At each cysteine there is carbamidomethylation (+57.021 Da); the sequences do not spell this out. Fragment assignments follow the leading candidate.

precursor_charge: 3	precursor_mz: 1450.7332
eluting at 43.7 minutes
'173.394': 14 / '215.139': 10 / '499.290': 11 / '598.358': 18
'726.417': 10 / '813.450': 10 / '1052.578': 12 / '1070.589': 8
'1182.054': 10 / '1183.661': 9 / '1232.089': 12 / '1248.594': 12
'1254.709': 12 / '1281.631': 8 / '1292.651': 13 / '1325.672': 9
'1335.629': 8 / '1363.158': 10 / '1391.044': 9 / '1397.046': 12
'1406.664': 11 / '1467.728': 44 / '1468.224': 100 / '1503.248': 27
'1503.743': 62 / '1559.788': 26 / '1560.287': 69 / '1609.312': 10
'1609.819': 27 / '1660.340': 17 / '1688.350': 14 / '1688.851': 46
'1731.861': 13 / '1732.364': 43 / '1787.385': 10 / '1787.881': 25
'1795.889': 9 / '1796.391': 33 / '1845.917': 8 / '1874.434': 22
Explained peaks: y27(2+) = 1468.224; b6 = 726.417
What it could be: {"QIENIKLHGVSPVVAIN(deam)SFPGDFASEHDVIREIAESM(ox)GAR": "20%", "QIENIKLHGVSPVVAIN(deam)SFP(ox)GDFASEHDVIREIAESMGAR": "10%", "QIEN(deam)IKLHGVSPVVAINSFPGDFASEHDVIREIAESM(ox)GAR": "5%", "other": "65%"}
Precursor neutral mass: 4349.178 Da

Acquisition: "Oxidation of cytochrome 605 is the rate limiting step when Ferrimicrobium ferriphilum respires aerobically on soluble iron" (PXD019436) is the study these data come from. The sample derives from Ferrimicrobium acidiphilum DSM 19497. The sample: run type: fraction series; strain: DSM 19497; material: cells; fraction: basic reverse phase fraction 05. Proteins were subjected to digestion with trypsin. Recorded with HCD fragmentation (instrument: Orbitrap Fusion).